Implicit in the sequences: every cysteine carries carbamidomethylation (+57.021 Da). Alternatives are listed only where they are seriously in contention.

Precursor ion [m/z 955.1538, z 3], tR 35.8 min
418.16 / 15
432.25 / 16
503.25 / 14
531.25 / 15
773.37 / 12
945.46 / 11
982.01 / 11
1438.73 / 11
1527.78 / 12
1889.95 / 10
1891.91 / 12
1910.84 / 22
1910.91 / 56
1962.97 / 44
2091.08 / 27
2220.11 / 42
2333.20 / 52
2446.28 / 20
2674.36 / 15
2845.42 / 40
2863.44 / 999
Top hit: TSDNILEKPANIETSSFNNKVEGVQ[Deamidated]K
Conf.: 0.80
Other possibilities: other (0.20)
Measured neutral mass: 2862.440 Da
Marked peaks: 432.25 y4; 1438.73 y13; 1962.97 y18; 982.01 y18++; 2091.08 y19; 2220.11 y20; 2333.20 y21; 2446.28 y22; 418.16 b4; 531.25 b5; 773.37 b7; 503.25 a5; 2863.44 p

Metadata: Taxonomy: Chryseobacterium nematophagum. Sample conditions: material: culture supernatant (secreted proteins); time: overnight culture; extract: TCA precipitation. Digest: trypsin. For these measurements the instrument was timsTOF HT.